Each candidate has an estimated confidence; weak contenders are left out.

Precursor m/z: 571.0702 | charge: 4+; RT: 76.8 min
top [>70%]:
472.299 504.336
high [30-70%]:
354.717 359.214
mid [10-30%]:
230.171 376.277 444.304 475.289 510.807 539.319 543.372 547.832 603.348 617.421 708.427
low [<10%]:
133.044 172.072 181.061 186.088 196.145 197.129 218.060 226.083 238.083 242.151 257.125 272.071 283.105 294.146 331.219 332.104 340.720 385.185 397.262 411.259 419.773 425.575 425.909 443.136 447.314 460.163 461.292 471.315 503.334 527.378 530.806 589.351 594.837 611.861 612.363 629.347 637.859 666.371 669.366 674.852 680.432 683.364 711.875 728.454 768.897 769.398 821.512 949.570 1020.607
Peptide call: [+229.1629]-EIVHIQAGQC[+57.0215]GNQIGAK[+229.1629]
Confidence: tentative
Other contenders: [+229.1629]-EIVHLQAGQC[+57.0215]GNQIGAK[+229.1629] - tentative
These differ only by I and L, which have the same mass.
Precursor neutral mass: 2280.252 Da
Interpreted peaks, assuming the first:
472.299 b2
504.336 y3
359.214 b1
354.717 b4^2
475.289 b6^2
444.304 a2
708.427 b4
539.319 b8^2
376.277 y1
543.372 a3
510.807 b7^2
603.348 b9^2
230.171 whole tag
617.421 y4
447.314 y2
821.512 b5
411.259 b5^2
331.219 a1
133.044 immonium C(cam)
680.432 a4
332.104 C[+57.0215]GN internal
949.570 b6
769.398 b12^2 13C
257.125 QAG internal
172.072 GN internal
683.364 b10^2
768.897 b12^2
242.151 IQ internal
186.088 GQ internal
711.875 b11^2
728.454 y5-17
218.060 C[+57.0215]G internal
385.185 QAGQ internal
594.837 b9-17^2
674.852 b10-17^2
460.163 QC[+57.0215]GN internal
530.806 b8-17^2
1020.607 b7

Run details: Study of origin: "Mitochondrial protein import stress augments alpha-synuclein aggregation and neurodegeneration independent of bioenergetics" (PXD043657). The biological material was derived from Mus musculus. enzyme=trypsin. Data were collected on Orbitrap Fusion Lumos.